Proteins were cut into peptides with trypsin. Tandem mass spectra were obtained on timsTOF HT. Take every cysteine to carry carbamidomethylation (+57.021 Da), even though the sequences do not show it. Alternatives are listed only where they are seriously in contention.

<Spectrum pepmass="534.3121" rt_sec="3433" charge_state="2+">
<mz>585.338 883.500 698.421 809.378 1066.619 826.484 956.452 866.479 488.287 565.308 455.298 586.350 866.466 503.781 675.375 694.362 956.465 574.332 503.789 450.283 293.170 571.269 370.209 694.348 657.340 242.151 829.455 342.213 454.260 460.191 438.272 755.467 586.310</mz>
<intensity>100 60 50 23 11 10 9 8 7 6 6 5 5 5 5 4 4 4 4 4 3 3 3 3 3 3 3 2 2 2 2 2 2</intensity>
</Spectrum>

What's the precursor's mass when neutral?
Result 1066.610 Da; calc: (m/z − 1.00728) × 2.

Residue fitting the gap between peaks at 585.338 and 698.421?
A gap of 113.083 fits leucine or isoleucine (L/I), residue mass 113.084.

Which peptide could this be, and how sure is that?
* ALGQLPLAER, probability 0.99

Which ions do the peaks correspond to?
b3 (242.151) | y5++ (293.170) | a4 (342.213) | b4 (370.209) | y4 (488.287) | y5 (585.338) | y6 (698.421) | y7 (826.484) | y8-NH3 (866.479) | y8 (883.500)

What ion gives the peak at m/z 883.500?
mz=883.500; ion=y8; description=the last 8 residues (GQLPLAER), charge 1+